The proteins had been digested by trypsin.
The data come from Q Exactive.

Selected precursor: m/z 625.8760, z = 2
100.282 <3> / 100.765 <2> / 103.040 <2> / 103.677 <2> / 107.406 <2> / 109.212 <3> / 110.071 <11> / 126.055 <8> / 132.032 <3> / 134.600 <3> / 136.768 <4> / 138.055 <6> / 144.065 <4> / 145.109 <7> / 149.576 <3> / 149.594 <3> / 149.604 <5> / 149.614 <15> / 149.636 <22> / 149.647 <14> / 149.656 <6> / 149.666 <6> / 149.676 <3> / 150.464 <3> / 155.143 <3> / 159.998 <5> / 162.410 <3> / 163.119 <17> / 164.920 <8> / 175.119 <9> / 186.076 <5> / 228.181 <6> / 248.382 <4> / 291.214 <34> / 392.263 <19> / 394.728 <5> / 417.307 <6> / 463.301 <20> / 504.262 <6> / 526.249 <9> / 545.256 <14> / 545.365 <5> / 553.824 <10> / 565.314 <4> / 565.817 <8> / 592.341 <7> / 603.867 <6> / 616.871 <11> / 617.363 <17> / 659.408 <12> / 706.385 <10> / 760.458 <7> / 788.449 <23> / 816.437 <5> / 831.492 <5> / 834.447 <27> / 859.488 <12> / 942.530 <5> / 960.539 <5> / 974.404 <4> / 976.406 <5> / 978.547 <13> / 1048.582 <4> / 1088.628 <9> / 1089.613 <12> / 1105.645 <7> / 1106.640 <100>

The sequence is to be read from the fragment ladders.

Converting the precursor at m/z 625.8760 (2+) to neutral mass gives 1249.737 Da.

From a start of water plus a proton (19.018), the y ions read from the C-terminal end:
y1 291.214: +272.196 = K(+144.10)
y2 392.263: +101.049 = T
y3 463.301: +71.038 = A
y4 592.341: +129.040 = E
y5 706.385: +114.044 = N
y(n) 834.447: +128.062 = a gap, perhaps Q, or A + G
Last y ion to whole peptide (MH+): 416.30 = K(+144.10) with the terminal +144.10

The b ladder begins at 1.007 (a proton) and is read from the N-terminus:
b1 417.307: +416.300 = K(+144.10) with the terminal +144.10
b(n) 545.365: +128.058 = a gap, perhaps Q, or A + G
b(n) 659.408: +114.043 = N
b(n) 788.449: +129.041 = E
b(n) 859.488: +71.039 = A
b(n) 960.539: +101.051 = T
End of the b ladder to MH+ - H2O: 272.20 = K(+144.10)

The steps fix [iTRAQ4plex]-K[iTRAQ4plex][128.058 Da]NEATK[iTRAQ4plex], where a mass stands for residues that they leave open.

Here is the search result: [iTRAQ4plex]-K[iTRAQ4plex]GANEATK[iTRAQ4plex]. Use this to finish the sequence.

Gap 128.058 -> GA (128.059)
Whole peptide: calculated 1249.736 Da, measured 1249.737.

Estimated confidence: 99%
Fragment assignments: tag ion = 145.109, y1+ = 291.214, y2+ = 392.263, b5++ = 394.728, b1+ = 417.307, y3+ = 463.301, b3+ = 545.365, y4+ = 592.341, precursor-H2O++ = 616.871, precursor-NH3++ = 617.363, b4+ = 659.408, y5+ = 706.385, a5+ = 760.458, b5+ = 788.449, y7-H2O+ = 816.437, a6+ = 831.492, y7+ = 834.447, b6+ = 859.488, b7-H2O+ = 942.530, b7+ = 960.539